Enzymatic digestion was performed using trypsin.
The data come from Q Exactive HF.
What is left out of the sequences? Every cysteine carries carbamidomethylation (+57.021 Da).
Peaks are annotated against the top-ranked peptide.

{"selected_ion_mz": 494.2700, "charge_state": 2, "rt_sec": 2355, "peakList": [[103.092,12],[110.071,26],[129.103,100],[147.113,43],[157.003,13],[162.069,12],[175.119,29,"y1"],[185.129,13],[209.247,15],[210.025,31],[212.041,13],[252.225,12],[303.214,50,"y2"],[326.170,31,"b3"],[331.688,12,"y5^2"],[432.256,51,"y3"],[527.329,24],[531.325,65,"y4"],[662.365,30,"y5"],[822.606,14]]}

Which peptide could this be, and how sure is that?
[-17.0265]-QLTMVEKR
How sure: near certain, 99%
Alternative assignments: none in contention

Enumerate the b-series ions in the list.
b3.